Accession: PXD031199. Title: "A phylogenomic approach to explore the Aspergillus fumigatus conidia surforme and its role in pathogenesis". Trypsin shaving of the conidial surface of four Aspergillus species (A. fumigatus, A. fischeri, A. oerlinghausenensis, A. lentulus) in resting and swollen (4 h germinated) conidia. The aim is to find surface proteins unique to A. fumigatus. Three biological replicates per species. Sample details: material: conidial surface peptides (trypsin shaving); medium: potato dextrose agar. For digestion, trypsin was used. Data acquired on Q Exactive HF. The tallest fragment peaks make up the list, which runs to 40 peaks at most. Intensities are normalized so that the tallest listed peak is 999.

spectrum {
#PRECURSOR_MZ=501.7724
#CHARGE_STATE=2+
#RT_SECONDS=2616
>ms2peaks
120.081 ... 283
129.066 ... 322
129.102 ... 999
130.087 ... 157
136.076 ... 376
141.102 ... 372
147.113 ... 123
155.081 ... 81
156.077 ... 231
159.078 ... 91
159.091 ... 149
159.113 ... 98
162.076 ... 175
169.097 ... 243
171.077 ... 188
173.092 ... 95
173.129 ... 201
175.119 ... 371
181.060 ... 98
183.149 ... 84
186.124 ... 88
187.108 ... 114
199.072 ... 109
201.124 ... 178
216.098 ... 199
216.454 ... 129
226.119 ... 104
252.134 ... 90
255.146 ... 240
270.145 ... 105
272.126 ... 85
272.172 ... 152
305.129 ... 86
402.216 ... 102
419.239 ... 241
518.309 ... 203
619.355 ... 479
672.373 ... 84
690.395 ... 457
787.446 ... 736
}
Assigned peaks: y1 +R = 175.119; y2 +P = 272.172; y3 +F = 419.239; y4 +V = 518.309; y5 +T = 619.355; y6 +A = 690.395; y7 +P = 787.446; b2 +TN = 216.098; y2-NH3 = 255.146; y3-NH3 = 402.216; b2-NH3 = 199.072; internal PA-CO = 141.102; internal AT-H2O = 155.081; internal PA = 169.097; internal AT = 173.092; internal TV-CO = 173.129; internal TV = 201.124; internal PAT-H2O = 252.134; internal PAT = 270.145; imm. F = 120.081
First choice: TNPATVFPR (confidence 99%)
PTMs: none
Formula: C45H71N13O13
Calculated mass: 1001.5294 Da
Precursor mass error: +0.8 ppm
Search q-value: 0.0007
Termini: one end was not made by the enzyme